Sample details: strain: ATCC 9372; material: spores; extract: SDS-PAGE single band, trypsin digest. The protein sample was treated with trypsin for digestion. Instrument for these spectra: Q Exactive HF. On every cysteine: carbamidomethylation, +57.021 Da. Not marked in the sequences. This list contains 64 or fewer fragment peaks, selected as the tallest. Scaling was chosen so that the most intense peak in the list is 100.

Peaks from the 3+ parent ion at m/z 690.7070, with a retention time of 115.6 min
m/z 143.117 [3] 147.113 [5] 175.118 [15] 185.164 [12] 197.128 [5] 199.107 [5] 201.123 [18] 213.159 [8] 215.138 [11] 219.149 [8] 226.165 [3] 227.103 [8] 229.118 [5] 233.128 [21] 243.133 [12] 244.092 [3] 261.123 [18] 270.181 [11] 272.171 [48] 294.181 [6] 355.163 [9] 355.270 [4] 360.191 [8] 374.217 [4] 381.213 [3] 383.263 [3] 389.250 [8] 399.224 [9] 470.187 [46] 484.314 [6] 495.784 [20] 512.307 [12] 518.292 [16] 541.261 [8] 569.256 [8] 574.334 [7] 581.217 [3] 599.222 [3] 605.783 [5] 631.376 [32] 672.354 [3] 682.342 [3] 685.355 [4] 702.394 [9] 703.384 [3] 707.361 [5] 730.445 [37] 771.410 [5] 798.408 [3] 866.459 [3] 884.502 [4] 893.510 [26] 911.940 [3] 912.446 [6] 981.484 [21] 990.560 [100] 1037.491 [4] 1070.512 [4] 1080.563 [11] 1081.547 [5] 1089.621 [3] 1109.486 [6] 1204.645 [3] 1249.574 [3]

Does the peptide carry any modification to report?
No reportable modification.

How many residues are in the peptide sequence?
The peptide has 18 residues.

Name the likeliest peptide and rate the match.
LGVLEPEQDVPYVLETIR
P(correct): 99%
Competing matches: none in contention

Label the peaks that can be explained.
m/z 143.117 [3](a2) 147.113 [5](unassigned) 175.118 [15](y1) 185.164 [12](int VL-CO) 197.128 [5](int VP) 199.107 [5](int EP-CO) 201.123 [18](unassigned) 213.159 [8](int VL) 215.138 [11](int TI) 219.149 [8](unassigned) 226.165 [3](unassigned) 227.103 [8](int EP) 229.118 [5](unassigned) 233.128 [21](int PY-CO) 243.133 [12](int LE) 244.092 [3](int QD) 261.123 [18](int PY) 270.181 [11](b3) 272.171 [48](unassigned) 294.181 [6](unassigned) 355.163 [9](int PEQ) 355.270 [4](a4) 360.191 [8](int VPY) 374.217 [4](unassigned) 381.213 [3](unassigned) 383.263 [3](b4) 389.250 [8](y3) 399.224 [9](int GVLE) 470.187 [46](int PEQD) 484.314 [6](a5) 495.784 [20](y8++) 512.307 [12](b5) 518.292 [16](y4) 541.261 [8](unassigned) 569.256 [8](int PEQDV) 574.334 [7](unassigned) 581.217 [3](unassigned) 599.222 [3](unassigned) 605.783 [5](unassigned) 631.376 [32](y5) 672.354 [3](unassigned) 682.342 [3](unassigned) 685.355 [4](unassigned) 702.394 [9](unassigned) 703.384 [3](unassigned) 707.361 [5](unassigned) 730.445 [37](y6) 771.410 [5](unassigned) 798.408 [3](unassigned) 866.459 [3](b8) 884.502 [4](unassigned) 893.510 [26](y7) 911.940 [3](unassigned) 912.446 [6](unassigned) 981.484 [21](b9) 990.560 [100](y8) 1037.491 [4](unassigned) 1070.512 [4](unassigned) 1080.563 [11](b10) 1081.547 [5](unassigned) 1089.621 [3](y9) 1109.486 [6](unassigned) 1204.645 [3](y10) 1249.574 [3](unassigned)

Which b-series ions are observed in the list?
b3, b4, b5, b8, b9 and b10.

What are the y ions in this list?
y1, y3, y4, y5, y6, y7, y8, y9 and y10.

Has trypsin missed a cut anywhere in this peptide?
Missed cleavages: none.

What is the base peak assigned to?
mz=990.560; ion=y8; description=the last 8 residues (PYVLETIR), charge 1+